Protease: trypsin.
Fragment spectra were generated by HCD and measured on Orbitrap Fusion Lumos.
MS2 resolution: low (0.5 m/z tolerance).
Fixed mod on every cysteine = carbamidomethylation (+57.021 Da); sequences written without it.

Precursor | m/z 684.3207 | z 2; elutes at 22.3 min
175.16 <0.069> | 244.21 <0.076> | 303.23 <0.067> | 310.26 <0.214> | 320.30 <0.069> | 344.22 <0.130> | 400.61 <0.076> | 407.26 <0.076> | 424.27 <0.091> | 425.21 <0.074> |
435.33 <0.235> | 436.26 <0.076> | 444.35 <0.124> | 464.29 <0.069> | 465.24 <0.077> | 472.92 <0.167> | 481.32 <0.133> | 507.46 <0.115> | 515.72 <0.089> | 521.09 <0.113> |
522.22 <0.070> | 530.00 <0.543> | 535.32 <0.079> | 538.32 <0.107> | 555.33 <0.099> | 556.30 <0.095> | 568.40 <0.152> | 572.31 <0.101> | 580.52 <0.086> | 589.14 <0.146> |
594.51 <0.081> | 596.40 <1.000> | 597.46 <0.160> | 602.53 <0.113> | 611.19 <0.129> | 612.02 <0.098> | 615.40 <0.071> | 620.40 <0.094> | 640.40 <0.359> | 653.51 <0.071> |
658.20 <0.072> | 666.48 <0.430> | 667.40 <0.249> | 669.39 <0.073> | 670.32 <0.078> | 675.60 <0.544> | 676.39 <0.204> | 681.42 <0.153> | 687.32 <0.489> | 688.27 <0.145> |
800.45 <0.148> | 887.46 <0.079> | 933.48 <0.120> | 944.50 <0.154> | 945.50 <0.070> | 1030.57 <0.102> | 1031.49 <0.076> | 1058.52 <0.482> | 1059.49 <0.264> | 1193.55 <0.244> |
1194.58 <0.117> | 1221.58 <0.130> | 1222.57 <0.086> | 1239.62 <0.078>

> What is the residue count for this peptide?
11 residues long.

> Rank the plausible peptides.
YRDHDLSGNYK (confidence 0.99)

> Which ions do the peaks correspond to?
310.26 y2, 424.27 y3, 481.32 y4, 568.40 y5, 681.42 y6, 933.48 y8, 320.30 b2, 435.33 b3, 572.31 b4, 687.32 b5, 344.22 b5++, 800.45 b6, 887.46 b7, 444.35 b7++, 944.50 b8, 472.92 b8++, 1058.52 b9, 530.00 b9++, 1221.58 b10, 464.29 y4-NH3, 303.23 b2-NH3, 555.33 b4-NH3, 669.39 b5-H2O, 670.32 b5-NH3, 1030.57 y9-H2O or a9, 675.60 precursor-H2O++, 436.26 b3 M+1, 688.27 b5 M+1, 945.50 b8 M+1, 1059.49 b9 M+1, 1222.57 b10 M+1

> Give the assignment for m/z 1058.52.
m/z 1058.52, ion b9, the first 9 residues (YRDHDLSGN), charge 1+.

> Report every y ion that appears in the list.
y2, y3, y4, y5, y6 and y8.